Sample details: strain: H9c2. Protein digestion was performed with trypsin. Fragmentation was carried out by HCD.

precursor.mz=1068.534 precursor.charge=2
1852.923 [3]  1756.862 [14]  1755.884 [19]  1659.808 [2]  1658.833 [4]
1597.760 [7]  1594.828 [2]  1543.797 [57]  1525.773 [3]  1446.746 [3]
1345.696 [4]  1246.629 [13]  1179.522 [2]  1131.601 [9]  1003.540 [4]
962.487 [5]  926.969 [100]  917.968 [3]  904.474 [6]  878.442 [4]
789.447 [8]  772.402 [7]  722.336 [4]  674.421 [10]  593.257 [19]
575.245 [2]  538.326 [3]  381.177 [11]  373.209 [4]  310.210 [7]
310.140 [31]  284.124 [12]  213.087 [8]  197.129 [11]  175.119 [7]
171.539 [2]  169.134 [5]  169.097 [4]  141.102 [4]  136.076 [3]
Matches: {"PDAPPDPTVDQVDDTSIVVR": "near certain"}
Mods: none | Molecular formula: C91H146N24O35 | Bond coverage: 14 of 19 | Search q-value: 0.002 | Observed mass: 2135.053 Da | Peptide ends: one end was not made by the enzyme
Peak labels: 141.102 = AP-CO internal | 169.097 = AP internal | 175.119 = y1 | 213.087 = b2 | 284.124 = b3 | 310.140 = PPD internal | 381.177 = b4 | 575.245 = b6-H2O | 593.257 = b6 | 674.421 = y6 | 772.402 = y14^2+ | 789.447 = y7 | 878.442 = y16^2+ | 904.474 = y8 | 917.968 = y17-H2O^2+ | 926.969 = y17^2+ | 962.487 = y18^2+ | 1003.540 = y9 | 1131.601 = y10 | 1246.629 = y11 | 1345.696 = y12 | 1446.746 = y13 | 1525.773 = y14-H2O | 1543.797 = y14 | 1658.833 = y15 | 1755.884 = y16 | 1852.923 = y17